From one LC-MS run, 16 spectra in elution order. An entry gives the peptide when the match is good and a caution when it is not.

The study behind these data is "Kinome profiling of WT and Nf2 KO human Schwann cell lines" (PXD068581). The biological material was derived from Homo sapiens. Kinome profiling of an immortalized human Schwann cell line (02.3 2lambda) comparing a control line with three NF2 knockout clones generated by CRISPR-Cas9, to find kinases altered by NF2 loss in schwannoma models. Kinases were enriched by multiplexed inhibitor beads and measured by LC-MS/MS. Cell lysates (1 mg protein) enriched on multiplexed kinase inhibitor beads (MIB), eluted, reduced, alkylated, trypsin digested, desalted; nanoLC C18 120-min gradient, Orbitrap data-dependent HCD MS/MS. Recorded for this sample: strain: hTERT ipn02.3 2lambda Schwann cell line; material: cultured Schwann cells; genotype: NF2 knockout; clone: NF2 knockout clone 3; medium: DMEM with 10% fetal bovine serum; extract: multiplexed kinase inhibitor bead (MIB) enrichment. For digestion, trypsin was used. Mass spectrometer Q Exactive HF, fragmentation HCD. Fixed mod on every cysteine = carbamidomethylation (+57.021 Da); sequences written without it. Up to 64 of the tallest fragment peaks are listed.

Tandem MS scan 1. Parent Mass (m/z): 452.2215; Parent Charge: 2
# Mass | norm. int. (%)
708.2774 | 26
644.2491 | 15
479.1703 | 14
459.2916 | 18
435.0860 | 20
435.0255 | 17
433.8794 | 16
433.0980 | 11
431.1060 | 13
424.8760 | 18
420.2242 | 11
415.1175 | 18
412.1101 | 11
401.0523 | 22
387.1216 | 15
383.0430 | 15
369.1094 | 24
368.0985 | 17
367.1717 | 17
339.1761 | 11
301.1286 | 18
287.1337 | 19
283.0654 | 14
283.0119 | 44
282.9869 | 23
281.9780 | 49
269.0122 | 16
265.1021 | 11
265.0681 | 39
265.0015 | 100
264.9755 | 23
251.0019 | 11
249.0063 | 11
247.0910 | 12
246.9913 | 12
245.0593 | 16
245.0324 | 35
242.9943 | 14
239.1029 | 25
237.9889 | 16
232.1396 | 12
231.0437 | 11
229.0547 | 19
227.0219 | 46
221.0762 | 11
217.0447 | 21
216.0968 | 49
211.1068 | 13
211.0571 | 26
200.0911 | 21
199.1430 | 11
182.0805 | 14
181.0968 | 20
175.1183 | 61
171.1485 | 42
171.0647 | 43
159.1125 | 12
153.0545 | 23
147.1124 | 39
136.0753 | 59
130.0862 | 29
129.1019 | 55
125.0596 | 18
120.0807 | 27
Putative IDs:
1. PM(ox)HDFLK: speculative, 25%
Observed mass: 902.428 Da
Peak labels: Imm-F (120.0807), y1-H2O (129.1019), y1-NH3 (130.0862), y1 (147.1124), b2-CH4SO (181.0968), precursor-CH4SO^2 (420.2242), b4-H2O (479.1703), b5 (644.2491)

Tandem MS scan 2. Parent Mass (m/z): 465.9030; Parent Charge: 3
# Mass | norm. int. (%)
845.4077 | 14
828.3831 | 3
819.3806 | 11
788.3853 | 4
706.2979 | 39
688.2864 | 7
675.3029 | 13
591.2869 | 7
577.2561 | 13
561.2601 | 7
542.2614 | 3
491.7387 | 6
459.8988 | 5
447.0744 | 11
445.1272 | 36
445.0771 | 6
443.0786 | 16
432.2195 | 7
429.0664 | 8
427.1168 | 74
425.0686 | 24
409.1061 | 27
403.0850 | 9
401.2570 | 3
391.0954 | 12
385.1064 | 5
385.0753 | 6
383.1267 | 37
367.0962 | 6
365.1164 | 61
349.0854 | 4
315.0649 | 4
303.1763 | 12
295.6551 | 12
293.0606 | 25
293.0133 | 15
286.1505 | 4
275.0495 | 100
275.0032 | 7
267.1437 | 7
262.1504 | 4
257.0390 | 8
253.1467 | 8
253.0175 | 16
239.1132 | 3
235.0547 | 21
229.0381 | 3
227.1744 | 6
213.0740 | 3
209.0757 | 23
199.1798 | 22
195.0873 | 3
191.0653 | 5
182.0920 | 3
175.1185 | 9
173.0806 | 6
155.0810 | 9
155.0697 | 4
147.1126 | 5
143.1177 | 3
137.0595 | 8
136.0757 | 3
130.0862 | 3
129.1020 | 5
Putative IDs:
1. QALTHGLNEEQR: good, 90%
Calculated monoisotopic mass: 1394.6902 Da; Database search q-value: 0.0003; Observed mass: 1394.687 Da; Residues the ladder does not order: Q1-L3
Peak labels: y1 (175.1185), b2-H2O (182.0920), b5-H2O^2 (267.1437), y2-NH3 (286.1505), b6-H2O^2 (295.6551), y2 (303.1763), y3 (432.2195), precursor-H2O^3 (459.8988), y8^2 (491.7387), y9^2 (542.2614), y4 (561.2601), b6-NH3 (591.2869), y5 (675.3029), y6 (788.3853), y7-NH3 (828.3831), y7 (845.4077)

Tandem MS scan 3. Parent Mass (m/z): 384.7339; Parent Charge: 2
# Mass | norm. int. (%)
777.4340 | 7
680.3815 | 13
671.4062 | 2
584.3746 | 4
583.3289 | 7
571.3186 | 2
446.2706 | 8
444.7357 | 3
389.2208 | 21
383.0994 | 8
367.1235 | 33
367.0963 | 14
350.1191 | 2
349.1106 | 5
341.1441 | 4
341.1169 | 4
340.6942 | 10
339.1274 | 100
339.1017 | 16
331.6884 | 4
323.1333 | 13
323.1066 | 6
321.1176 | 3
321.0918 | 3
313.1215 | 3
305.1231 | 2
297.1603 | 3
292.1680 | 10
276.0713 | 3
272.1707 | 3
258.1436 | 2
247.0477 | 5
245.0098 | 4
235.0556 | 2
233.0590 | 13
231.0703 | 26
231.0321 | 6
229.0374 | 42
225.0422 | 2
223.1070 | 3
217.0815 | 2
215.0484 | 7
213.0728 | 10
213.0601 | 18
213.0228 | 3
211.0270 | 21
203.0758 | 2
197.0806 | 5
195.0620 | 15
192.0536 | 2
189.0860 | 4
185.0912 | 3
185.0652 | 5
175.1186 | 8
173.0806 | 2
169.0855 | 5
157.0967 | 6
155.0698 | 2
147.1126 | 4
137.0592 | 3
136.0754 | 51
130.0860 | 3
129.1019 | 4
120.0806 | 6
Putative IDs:
1. PSPVGALK: speculative, 20%
2. PSPLQVK: speculative, 5%
Observed mass: 767.453 Da
Peak labels, assuming the first: y1-H2O (129.1019), y1-NH3 (130.0860), y1 (147.1126), a2 (157.0967), b2 (185.0912), y6 (584.3746), y7 (671.4062)

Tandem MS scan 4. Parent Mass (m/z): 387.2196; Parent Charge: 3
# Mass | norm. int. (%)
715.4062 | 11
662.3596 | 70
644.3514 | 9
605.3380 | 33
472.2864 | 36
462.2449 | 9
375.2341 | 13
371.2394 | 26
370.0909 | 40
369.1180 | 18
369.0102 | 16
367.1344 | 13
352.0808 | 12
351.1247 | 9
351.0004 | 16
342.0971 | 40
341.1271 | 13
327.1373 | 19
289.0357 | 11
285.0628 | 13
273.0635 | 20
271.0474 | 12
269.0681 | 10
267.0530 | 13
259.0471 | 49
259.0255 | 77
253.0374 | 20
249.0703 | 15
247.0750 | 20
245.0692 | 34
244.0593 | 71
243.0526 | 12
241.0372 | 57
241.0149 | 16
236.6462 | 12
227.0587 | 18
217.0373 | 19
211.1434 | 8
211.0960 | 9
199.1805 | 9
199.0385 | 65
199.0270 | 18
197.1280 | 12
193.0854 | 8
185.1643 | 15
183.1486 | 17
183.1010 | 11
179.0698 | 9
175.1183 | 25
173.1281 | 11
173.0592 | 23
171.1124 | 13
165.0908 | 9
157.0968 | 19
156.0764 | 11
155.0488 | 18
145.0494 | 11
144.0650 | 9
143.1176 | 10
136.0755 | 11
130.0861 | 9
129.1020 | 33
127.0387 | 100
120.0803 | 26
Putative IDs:
1. SPIFDKPLSR: tentative, 50%
Observed mass: 1158.637 Da
Peak labels: Imm-F (120.0803), a2 (157.0968), y1 (175.1183), y4^2 (236.6462), y3 (375.2341), y4 (472.2864), y6 (715.4062)

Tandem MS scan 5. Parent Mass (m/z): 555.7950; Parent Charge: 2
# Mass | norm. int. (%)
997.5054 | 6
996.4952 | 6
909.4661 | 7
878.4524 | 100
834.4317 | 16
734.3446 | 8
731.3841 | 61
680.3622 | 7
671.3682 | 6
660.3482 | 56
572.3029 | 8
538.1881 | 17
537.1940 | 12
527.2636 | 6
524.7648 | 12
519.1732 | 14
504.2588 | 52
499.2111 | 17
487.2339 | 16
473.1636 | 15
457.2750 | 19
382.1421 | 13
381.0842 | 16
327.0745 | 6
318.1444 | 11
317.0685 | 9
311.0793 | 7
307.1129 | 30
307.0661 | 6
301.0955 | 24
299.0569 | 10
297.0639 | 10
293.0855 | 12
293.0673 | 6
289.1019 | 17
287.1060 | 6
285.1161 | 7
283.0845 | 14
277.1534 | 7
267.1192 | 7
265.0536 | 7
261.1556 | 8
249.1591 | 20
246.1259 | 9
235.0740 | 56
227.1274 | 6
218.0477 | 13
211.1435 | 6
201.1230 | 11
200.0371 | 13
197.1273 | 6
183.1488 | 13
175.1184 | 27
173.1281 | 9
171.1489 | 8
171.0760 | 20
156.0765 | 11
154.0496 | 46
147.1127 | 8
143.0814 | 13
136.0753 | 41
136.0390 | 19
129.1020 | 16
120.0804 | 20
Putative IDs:
1. LYYVDPVNK: good, 90%
Calculated monoisotopic mass: 1109.5757 Da; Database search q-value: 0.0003; Observed mass: 1109.575 Da; Residues the ladder does not order: P6-V7
Peak labels: y1-H2O (129.1020), Imm-Y (136.0753), y1 (147.1127), a2 (249.1591), y2 (261.1556), b2 (277.1534), y4 (457.2750), y5 (572.3029), y6 (671.3682), y7 (834.4317), y8 (997.5054)

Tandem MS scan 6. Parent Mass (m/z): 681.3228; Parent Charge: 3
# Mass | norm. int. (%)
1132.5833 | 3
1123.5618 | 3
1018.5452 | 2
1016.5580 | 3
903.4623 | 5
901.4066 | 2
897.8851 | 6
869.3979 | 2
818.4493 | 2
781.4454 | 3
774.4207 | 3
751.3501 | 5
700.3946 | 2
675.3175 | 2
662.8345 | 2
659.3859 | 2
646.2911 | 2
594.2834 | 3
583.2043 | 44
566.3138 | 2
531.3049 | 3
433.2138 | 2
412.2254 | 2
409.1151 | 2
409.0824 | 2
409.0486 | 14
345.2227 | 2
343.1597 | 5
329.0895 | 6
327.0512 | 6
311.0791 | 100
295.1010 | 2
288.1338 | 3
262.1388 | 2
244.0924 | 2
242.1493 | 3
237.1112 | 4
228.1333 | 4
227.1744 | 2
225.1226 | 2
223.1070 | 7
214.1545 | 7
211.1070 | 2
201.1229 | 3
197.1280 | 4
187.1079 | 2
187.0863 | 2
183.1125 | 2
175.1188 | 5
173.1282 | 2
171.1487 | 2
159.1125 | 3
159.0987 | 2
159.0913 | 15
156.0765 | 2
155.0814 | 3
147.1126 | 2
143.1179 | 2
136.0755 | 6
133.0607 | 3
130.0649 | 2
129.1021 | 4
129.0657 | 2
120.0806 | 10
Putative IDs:
1. QIGPCEGISM(ox)GDHLWVAR: good, 85%
Calculated monoisotopic mass: 2040.9510 Da; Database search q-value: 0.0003; Observed mass: 2040.947 Da; Residues the ladder does not order: Q1-I2, G3-I8, S9-D12, H13-L14, V16-A17
Peak labels: Imm-W (159.0913), y1 (175.1188), a2 (214.1545), b2-NH3 (225.1226), b2 (242.1493), y3 (345.2227), y4 (531.3049), y10^2 (594.2834), precursor-H2O^3 (675.3175), y6 (781.4454), y10-CH4SO (1123.5618)

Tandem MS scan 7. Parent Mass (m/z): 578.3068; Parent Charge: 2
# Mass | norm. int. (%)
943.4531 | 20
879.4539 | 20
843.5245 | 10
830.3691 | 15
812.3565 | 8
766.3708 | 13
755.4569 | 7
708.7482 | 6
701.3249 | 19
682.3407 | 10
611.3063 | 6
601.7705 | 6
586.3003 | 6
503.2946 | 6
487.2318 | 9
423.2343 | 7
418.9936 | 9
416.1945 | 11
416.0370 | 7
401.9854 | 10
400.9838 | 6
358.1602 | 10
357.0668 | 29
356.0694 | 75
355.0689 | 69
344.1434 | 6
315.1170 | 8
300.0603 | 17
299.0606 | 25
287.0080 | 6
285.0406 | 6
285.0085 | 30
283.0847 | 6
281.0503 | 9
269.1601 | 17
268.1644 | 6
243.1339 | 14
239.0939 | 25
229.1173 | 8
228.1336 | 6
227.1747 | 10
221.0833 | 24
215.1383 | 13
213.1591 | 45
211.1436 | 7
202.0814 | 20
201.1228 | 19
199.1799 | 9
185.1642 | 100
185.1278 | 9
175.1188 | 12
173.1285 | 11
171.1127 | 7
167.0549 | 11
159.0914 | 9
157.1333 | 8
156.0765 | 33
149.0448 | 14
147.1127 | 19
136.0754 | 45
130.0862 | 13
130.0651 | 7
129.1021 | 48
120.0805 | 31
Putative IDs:
1. VILEDVAM(ox)LH: firm, 99%
Calculated monoisotopic mass: 1154.6005 Da; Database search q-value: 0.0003; Observed mass: 1154.599 Da; Residues the ladder does not order: V1-I2
Peak labels: y1 (156.0765), a2 (185.1642), b2 (213.1591), y2 (269.1601), internal EDV (344.1434), internal LED (358.1602), y3 (416.1945), y4-CH4SO (423.2343), y4 (487.2318), y5 (586.3003), y6 (701.3249), y7-CH4SO (766.3708), y7-H2O (812.3565), y7 (830.3691), y8-CH4SO (879.4539), y8 (943.4531)

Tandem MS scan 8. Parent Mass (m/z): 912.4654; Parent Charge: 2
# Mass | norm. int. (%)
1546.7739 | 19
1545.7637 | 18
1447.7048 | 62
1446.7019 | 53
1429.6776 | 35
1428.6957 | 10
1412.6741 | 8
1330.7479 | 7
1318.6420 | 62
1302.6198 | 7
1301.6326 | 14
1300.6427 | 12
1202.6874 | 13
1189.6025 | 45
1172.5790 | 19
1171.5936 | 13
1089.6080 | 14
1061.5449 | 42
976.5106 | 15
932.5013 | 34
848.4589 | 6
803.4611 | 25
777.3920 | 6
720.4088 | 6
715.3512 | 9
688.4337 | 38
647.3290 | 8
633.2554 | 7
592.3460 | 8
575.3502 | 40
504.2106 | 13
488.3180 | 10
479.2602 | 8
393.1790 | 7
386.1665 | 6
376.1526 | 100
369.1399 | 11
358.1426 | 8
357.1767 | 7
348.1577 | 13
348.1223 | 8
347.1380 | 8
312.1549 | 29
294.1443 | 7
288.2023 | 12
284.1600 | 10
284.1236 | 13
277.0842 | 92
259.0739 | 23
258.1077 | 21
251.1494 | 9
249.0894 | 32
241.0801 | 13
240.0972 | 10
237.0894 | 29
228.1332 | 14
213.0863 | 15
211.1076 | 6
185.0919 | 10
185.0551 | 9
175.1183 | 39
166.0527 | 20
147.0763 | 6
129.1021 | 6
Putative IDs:
1. HLEVLQQQLLQEQAM(ox): good, 90%
Calculated monoisotopic mass: 1822.9247 Da; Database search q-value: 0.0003; Observed mass: 1822.916 Da; Residues the ladder does not order: H1-L2, E3-V4, E12-Q13
Peak labels: y1 (166.0527), y2 (237.0894), b2 (251.1494), y3-H2O (347.1380), y3-NH3 (348.1223), b4 (479.2602), b5 (592.3460), b6 (720.4088), b7 (848.4589), b8 (976.5106), b9 (1089.6080), b10 (1202.6874), b11 (1330.7479)

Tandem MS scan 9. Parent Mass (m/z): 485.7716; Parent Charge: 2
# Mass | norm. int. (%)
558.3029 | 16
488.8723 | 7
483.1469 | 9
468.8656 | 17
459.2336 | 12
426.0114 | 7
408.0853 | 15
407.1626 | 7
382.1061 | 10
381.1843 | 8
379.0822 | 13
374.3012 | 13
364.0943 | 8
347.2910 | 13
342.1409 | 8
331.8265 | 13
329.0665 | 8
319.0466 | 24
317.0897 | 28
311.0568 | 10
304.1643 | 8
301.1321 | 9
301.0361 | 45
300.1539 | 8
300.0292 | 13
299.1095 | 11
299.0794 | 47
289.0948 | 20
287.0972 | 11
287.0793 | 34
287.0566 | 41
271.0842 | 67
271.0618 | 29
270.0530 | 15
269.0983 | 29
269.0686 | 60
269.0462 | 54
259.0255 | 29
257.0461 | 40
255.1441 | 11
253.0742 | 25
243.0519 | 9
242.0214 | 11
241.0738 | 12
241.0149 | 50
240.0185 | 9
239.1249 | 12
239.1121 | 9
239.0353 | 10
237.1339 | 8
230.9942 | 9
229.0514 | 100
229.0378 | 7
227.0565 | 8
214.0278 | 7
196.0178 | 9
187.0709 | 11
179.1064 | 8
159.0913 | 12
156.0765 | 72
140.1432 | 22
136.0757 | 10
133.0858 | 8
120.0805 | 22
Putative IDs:
1. EGLIVGFVH: fair, 80%
Observed mass: 969.529 Da
Peak labels: Imm-F (120.0805), y1 (156.0765), b2 (187.0709), y2-H2O (237.1339), y2 (255.1441), b3 (300.1539), y4 (459.2336), y5 (558.3029)

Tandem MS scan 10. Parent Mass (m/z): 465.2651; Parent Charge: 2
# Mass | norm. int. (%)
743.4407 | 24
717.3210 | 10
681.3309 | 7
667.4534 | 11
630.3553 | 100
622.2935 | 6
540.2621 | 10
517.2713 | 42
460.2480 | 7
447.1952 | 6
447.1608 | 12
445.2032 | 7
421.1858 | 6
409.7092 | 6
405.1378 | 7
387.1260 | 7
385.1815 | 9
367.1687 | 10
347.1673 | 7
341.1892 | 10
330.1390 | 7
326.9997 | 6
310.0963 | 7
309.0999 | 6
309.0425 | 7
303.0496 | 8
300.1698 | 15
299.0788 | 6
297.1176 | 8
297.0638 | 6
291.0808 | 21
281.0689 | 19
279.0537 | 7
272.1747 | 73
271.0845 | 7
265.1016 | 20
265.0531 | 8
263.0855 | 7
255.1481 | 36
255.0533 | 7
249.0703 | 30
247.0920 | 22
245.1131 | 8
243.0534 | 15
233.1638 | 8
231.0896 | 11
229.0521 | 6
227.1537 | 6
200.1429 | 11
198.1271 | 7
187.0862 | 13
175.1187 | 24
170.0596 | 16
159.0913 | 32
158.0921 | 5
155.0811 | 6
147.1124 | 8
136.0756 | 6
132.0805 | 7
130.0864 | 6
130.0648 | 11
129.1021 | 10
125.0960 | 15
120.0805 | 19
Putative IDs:
1. WILGIGDR: firm, 99%
Calculated monoisotopic mass: 928.5131 Da; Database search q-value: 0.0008; Observed mass: 928.516 Da; Residues the ladder does not order: G6-D7
Peak labels: y1-NH3 (158.0921), Imm-W (159.0913), y1 (175.1187), a2 (272.1747), b2 (300.1698), y3-NH3 (330.1390), y3 (347.1673), y4 (460.2480), y5 (517.2713), y6 (630.3553), y7 (743.4407)

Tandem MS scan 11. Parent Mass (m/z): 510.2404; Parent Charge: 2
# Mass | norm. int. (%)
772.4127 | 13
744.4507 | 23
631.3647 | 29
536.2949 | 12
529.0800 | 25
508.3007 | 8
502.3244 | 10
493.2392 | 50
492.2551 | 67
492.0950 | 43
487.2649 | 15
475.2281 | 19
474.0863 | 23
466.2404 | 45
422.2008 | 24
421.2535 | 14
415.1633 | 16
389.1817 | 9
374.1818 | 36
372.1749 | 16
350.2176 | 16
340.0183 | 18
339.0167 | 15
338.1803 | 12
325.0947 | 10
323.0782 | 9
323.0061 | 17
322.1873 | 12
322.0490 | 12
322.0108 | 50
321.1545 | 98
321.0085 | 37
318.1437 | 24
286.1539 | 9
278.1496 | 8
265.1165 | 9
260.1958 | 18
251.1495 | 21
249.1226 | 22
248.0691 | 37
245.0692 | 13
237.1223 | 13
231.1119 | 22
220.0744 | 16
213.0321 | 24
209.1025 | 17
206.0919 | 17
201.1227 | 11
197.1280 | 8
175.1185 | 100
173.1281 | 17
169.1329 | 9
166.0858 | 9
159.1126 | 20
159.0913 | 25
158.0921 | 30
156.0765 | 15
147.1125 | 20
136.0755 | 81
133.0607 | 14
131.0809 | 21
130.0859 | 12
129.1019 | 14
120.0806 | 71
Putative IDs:
1. SCWVLHAF: fair, 75%
Observed mass: 1018.466 Da
Peak labels: Imm-F (120.0806), Imm-W (159.0913), y1 (166.0858), a2 (220.0744), y2 (237.1223), b2 (248.0691), y3 (374.1818), y4 (487.2649), y6 (772.4127)

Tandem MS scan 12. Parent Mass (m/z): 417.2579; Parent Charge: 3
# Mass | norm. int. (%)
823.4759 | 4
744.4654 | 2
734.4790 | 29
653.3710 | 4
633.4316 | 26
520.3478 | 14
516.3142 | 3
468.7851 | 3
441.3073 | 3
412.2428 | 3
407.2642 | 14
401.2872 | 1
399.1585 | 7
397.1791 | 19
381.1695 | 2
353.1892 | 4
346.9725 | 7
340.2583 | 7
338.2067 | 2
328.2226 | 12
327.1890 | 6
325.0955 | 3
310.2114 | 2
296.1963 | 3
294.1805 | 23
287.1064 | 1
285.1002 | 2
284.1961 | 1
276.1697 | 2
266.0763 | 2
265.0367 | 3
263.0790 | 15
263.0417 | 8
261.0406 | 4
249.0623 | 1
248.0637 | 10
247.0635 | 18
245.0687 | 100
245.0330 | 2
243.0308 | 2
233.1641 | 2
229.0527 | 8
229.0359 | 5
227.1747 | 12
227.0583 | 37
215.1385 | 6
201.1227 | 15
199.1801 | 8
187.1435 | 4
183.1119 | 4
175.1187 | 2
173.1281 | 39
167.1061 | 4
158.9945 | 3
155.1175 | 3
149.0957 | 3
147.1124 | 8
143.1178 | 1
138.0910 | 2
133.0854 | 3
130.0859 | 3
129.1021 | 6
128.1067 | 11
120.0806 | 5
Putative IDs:
1. SLLLGIHDIIR: good, 90%
Calculated monoisotopic mass: 1248.7554 Da; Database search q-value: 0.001; Observed mass: 1248.752 Da; Residues the ladder does not order: S1-L2, G5-I6
Peak labels: a2 (173.1281), y1 (175.1187), b2-H2O (183.1119), b2 (201.1227), b3-H2O (296.1963), y5^2 (327.1890), y3 (401.2872), y7^2 (412.2428), y8^2 (468.7851), y4 (516.3142), y5 (653.3710), y7 (823.4759)

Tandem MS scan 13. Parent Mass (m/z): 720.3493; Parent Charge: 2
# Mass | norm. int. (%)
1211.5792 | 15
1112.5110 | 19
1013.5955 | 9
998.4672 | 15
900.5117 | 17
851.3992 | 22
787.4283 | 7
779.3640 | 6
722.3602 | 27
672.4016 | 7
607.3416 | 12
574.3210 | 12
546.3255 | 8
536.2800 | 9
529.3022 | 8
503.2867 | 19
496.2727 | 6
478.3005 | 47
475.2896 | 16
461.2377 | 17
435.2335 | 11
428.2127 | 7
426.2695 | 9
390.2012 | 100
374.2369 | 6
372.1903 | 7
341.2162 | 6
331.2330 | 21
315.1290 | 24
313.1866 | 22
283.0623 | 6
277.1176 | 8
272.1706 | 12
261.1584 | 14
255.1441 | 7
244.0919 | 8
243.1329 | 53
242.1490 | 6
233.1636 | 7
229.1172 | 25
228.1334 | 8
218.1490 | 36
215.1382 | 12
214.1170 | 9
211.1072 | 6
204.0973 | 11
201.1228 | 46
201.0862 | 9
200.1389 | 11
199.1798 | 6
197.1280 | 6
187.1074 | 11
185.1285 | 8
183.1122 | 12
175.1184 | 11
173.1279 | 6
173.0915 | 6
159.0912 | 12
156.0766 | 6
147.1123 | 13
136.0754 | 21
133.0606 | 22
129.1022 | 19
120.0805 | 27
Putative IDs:
1. EVVNFEWTYPR: firm, 99%
Calculated monoisotopic mass: 1438.6881 Da; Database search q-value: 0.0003; Observed mass: 1438.684 Da; Residues the ladder does not order: E1-V2
Peak labels: Imm-F (120.0805), Imm-Y (136.0754), Imm-W (159.0912), y1 (175.1184), a2 (201.1228), b2-H2O (211.1072), b2 (229.1172), y2-NH3 (255.1441), y2 (272.1706), internal VVN (313.1866), y3 (435.2335), y4 (536.2800), y5 (722.3602), y6 (851.3992), y7 (998.4672), y8 (1112.5110), y9 (1211.5792)

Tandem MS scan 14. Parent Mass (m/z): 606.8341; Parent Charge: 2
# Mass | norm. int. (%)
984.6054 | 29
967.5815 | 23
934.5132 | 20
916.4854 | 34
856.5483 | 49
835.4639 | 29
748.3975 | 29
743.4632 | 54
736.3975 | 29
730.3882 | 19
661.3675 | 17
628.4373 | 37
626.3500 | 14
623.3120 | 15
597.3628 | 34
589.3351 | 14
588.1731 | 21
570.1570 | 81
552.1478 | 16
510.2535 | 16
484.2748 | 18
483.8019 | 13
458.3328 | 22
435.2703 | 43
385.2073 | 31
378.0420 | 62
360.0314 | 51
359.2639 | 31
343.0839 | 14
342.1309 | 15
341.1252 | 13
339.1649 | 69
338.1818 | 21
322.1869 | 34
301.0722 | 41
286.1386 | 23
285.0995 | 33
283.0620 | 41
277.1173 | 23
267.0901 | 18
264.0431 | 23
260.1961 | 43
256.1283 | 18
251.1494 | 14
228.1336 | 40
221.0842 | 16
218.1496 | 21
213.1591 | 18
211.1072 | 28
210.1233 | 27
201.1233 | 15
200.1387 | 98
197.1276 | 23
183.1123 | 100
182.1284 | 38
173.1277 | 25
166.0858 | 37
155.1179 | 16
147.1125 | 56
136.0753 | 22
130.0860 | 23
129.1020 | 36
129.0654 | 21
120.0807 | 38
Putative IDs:
1. IHALPESVSIF: good, 90%
Calculated monoisotopic mass: 1211.6550 Da; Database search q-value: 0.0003; Observed mass: 1211.654 Da; Residues the ladder does not order: I1-H2, P5-E6, V8-I10
Peak labels: Imm-F (120.0807), y1 (166.0858), b2 (251.1494), b3 (322.1869), b4 (435.2703), b6 (661.3675), b7-H2O (730.3882), b7 (748.3975), b9-H2O (916.4854)

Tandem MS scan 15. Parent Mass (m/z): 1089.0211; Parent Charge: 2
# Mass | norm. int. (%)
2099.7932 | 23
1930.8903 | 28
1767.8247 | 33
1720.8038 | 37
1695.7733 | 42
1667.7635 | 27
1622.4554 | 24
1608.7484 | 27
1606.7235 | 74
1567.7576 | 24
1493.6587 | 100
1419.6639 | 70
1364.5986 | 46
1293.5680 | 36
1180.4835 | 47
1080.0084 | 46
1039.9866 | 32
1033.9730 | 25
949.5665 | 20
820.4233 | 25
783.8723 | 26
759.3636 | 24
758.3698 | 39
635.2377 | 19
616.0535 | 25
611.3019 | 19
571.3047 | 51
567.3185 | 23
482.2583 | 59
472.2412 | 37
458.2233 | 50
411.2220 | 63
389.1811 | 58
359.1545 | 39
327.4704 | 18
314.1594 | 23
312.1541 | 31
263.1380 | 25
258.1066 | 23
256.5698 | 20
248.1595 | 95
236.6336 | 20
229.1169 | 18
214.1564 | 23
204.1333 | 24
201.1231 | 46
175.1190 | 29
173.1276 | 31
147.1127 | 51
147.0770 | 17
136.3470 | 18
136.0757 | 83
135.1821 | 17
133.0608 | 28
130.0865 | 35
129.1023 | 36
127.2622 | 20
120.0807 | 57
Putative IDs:
1. VTEQLIEAINNGDFEAYTK plus a sodium ion in place of a proton (+21.982 Da), site not determined: good, 90%
Observed mass: 2176.028 Da
Peak labels: Imm-F (120.0807), y1-H2O (129.1023), y1-NH3 (130.0865), Imm-Y (136.0757), y1 (147.1127), a2 (173.1276), b2 (201.1231), y2 (248.1595), internal EQ (258.1066), b3-H2O (312.1541), internal TEQ (359.1545), y3 (411.2220), b4 (458.2233), internal TEQL (472.2412), y4 (482.2583), b5 (571.3047), y5 (611.3019), y6 (758.3698), precursor-H2O^2 (1080.0084), y10 (1180.4835), y11 (1293.5680), y12 (1364.5986), b13 (1419.6639), y13 (1493.6587), y14 (1606.7235), b15 (1695.7733)

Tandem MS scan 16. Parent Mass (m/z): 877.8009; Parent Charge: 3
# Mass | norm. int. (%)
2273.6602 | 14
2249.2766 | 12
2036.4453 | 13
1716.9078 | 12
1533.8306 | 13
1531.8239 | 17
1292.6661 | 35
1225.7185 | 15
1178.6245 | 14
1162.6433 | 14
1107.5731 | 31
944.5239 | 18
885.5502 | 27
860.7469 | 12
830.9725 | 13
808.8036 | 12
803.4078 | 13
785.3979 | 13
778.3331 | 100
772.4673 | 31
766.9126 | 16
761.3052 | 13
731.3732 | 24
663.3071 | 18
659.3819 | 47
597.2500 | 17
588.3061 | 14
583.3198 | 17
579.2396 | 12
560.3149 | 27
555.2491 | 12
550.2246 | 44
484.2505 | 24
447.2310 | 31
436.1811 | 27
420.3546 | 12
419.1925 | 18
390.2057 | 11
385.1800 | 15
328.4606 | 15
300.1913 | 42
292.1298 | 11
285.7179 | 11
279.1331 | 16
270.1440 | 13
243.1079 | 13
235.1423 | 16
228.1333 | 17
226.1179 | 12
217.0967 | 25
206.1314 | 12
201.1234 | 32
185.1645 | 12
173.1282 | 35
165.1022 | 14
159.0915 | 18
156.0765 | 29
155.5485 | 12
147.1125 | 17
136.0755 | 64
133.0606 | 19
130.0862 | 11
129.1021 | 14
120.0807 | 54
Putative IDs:
1. TVVITSSDLPSPQGSNYLIVLGSQR: good, 90%
Calculated monoisotopic mass: 2630.3915 Da; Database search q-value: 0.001; Observed mass: 2630.381 Da; Residues the ladder does not order: T1-V2, I4-D8, L9-S11, P12-Y17, S23-R25
Peak labels: Imm-Y (136.0755), a2 (173.1282), b2 (201.1234), b3 (300.1913), y3 (390.2057), y4 (447.2310), y5 (560.3149), y6 (659.3819), y7 (772.4673), b8-H2O (785.3979), b8 (803.4078), y8 (885.5502), y14 (1531.8239)